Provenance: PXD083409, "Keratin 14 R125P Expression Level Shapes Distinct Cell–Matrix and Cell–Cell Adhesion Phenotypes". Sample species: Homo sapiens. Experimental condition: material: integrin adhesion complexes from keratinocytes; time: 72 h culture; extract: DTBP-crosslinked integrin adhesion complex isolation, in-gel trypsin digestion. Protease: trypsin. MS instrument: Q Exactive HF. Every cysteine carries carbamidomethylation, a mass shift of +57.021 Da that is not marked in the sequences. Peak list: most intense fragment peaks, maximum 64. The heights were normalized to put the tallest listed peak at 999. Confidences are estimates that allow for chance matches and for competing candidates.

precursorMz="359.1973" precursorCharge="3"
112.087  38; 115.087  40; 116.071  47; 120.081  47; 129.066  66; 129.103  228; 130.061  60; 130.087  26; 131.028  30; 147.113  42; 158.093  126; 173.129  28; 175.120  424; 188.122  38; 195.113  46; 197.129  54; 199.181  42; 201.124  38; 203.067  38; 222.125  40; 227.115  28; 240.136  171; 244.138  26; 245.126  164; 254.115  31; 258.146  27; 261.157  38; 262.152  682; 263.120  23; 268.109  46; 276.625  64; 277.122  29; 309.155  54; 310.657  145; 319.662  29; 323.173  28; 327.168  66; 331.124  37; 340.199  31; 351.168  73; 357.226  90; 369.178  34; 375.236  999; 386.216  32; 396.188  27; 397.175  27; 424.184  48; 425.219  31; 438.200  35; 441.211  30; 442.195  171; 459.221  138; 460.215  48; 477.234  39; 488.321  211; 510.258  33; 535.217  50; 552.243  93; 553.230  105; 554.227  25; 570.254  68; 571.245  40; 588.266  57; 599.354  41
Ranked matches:
- EKSDQLLSR: firm
Elemental formula: C44H78N14O17
Cleavages seen: 5 of 8
Organism: Homo sapiens
Explained peaks: y1 +R (175.120), y2 +S (262.152), y3 +L (375.236), y3++ (188.122), y4 +L (488.321), b2 +EK (258.146), b5 +SDQ (588.266), y1-NH3 (158.093), y2-H2O (244.138), y2-NH3 (245.126), y3-H2O (357.226), y5-NH3 (599.354), b2-H2O (240.136), b3-H2O (327.168), b4-H2O (442.195), b5-H2O (570.254), LS-CO internal (173.129), LS internal (201.124), SD internal (203.067), SDQ internal (331.124), KSDQ internal (459.221), imm R-NH3 (112.087)